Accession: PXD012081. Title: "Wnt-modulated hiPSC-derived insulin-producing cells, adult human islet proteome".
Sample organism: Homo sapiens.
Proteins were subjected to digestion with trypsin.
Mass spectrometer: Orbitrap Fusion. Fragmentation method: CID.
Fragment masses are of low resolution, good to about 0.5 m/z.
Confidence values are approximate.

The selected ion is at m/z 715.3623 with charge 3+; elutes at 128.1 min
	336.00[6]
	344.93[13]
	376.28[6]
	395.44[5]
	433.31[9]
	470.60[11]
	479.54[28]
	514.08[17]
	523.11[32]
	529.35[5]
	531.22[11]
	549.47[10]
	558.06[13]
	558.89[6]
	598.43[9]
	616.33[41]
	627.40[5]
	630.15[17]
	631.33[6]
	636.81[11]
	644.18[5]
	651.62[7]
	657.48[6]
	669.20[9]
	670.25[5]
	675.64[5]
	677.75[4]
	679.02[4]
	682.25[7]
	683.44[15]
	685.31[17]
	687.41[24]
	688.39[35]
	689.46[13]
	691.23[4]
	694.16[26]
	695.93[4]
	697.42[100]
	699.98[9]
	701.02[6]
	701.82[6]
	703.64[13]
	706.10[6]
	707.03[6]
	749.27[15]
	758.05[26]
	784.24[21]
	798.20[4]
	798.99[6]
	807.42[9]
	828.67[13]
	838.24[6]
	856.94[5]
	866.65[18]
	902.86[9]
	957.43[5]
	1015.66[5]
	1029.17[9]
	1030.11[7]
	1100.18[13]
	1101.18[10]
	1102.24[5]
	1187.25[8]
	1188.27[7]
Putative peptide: (+42.01)-MEDLVQDGVASPATPGTGK(+229.16)
Confidence: 0.99
Molecular formula: C88[13C]4H151N22[15N]O33S; Calculated mass: 2143.0670 Da; Precursor error: -0.9 ppm; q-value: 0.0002; From protein: GRIP and coiled-coil domain-containing protein 2 (GCC2, Q8IWJ2); Position in protein: 1-19; Protein's organism: Homo sapiens; Measured neutral mass: 2143.065 Da
Labelled peaks:
* 688.39 = y5
* 523.11 = y9(2+)
* 694.16 = y13(2+)
* 758.05 = y14(2+) or b6
* 630.15 = b5
* 344.93 = y5(2+)
* 1100.18 = b10
* 558.06 = y10(2+)
* 689.46 = y5 isotope
* 636.81 = y12(2+)
* 531.22 = b4
* 1101.18 = b10 isotope
* 433.31 = y2
* 807.42 = y15(2+)
* 1029.17 = b9
* 669.20 = b13-H2O(2+)
* 1187.25 = b11
* 1188.27 = b11 isotope
* 376.28 = y1
* 631.33 = b5 isotope
* 957.43 = y8